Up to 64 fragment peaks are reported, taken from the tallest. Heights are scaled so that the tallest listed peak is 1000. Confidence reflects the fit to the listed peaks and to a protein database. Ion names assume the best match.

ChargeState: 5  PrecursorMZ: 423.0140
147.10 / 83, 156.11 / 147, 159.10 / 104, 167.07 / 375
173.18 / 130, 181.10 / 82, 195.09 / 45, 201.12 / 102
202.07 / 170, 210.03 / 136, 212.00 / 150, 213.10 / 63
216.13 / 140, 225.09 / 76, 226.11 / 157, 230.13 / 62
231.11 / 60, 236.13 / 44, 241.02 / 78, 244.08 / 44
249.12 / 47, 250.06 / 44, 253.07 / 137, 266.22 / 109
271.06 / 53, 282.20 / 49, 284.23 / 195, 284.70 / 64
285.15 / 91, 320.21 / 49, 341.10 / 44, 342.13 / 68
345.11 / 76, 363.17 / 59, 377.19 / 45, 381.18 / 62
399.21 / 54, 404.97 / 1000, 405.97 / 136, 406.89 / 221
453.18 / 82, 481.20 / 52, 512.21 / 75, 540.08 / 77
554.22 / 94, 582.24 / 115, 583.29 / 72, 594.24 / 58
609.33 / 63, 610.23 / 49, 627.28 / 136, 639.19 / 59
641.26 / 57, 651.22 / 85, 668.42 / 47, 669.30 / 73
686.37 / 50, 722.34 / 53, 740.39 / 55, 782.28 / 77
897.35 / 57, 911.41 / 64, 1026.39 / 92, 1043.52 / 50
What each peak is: y1 at 147.10 | a2 at 173.18 | b2 at 201.12 | y2-18 at 266.22 | y2 at 284.23 | y3-18 at 381.18 | y3 at 399.21 | y4 at 512.21 | y5-18 at 609.33 | y5 at 627.28 | b11^2 at 686.37 | y6-18 at 722.34 | y6 at 740.39
Candidate sequences:
- LSQEFH[Carbamidomethyl]SLEDKLDLDHK, very weak, 15%
- [Carbamidomethyl]-LSQEFHSLEDKLDLDHK, very weak, 5%
- LSQE[Carbamidomethyl]FHSLEDKLDLDHK, very weak, 5%
Positional isomers that this scan does not fully resolve.
Precursor neutral mass: 2110.034 Da

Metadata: The sample was digested using trypsin. How were the ions fragmented? By HCD. Low-resolution MS/MS; allow 0.5 m/z on fragment masses.